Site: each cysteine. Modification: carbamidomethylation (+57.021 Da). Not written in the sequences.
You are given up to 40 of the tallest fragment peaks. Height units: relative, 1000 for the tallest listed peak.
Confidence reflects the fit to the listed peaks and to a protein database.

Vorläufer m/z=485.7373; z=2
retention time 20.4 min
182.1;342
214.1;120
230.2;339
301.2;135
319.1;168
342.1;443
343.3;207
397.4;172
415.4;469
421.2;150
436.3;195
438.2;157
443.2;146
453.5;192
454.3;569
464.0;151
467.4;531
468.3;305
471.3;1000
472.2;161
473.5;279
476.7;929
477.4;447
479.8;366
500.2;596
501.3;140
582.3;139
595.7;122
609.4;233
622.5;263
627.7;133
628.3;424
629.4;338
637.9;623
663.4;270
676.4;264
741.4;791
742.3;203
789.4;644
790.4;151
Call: TKIQGTCY
Posterior probability: 99%
Modified residues: only the fixed ones; Chemical formula: C41H67N11O14S; Precursor error: +1.1 ppm; Intensity explained: 49%; Protein's organism: Homo sapiens; Neutral mass: 969.460 Da; Order not shown by the fragments: T1-K2
Assignments: 182.1 is y1, 230.2 is b2, 342.1 is y2, 343.3 is b3, 443.2 is y3, 471.3 is b4, 472.2 is b4 M+1, 476.7 is parent-H2O++, 500.2 is y4, 501.3 is y4 M+1, 628.3 is y5, 741.4 is y6, 742.3 is y6 M+1, 789.4 is b7, 790.4 is b7 M+1

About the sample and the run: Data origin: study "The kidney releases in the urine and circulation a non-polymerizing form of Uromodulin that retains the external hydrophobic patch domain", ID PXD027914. Sample organism: Homo sapiens. Sample details: method: Orbitrap Fusion Lumos, chymotrypsin digest, CID. Digestion enzyme: chymotrypsin. The fragmentation method was CID. Fragment tolerance: 0.5 m/z.